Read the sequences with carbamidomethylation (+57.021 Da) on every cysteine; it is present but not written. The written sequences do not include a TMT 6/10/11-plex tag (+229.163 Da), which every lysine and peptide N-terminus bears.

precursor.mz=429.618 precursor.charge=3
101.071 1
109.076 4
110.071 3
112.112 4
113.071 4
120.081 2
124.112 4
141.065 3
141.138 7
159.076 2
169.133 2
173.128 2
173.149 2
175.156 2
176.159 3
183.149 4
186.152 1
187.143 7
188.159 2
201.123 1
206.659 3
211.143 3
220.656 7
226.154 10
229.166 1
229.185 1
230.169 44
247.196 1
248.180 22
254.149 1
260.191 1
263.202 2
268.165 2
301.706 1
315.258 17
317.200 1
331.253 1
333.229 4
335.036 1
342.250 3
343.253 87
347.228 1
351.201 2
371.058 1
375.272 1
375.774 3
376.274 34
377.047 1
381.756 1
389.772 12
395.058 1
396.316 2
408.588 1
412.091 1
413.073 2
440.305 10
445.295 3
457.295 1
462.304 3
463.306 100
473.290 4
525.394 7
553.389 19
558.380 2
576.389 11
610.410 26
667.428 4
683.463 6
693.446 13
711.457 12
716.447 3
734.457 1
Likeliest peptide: LPLGTLSK - high
Modifications: only the fixed ones; Formula: C54[13C]8H109N11[15N]2O15; Calculated monoisotopic mass: 1285.8375 Da; Source protein: mRNA cap guanine-N(7) methyltransferase (Rnmt, Q9D0L8)
Labelled peaks: 376.274: y1, 463.306: y2, 576.389: y3, 734.457: y5, 343.253: b1, 440.305: b2, 553.389: b3, 610.410: b4, 711.457: b5, 445.295: y2-H2O, 558.380: y3-H2O, 716.447: y5-H2O, 693.446: b5-H2O, 315.258: a1, 525.394: a3, 683.463: a5, 141.065: GT-H2O internal, 159.076: GT internal, 173.128: LS-CO internal, 183.149: PL-CO internal, 201.123: LS internal, 211.143: PL internal, 268.165: PLG internal, 230.169: intact tag

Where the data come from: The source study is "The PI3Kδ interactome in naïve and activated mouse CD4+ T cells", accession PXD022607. In terms of species, the sample is from Mus musculus. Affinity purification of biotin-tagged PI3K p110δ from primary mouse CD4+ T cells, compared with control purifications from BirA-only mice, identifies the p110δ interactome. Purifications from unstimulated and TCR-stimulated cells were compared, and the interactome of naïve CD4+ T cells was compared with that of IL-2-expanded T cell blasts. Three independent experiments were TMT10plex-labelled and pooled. The sample: material: CD4+ T cell blasts; extract: streptavidin affinity purification; mixed: p110δ-AviTag vs control pull-down, unstimulated vs TCR-stimulated. Protease for the digest: trypsin. Recorded with HCD fragmentation (instrument: Q Exactive Plus).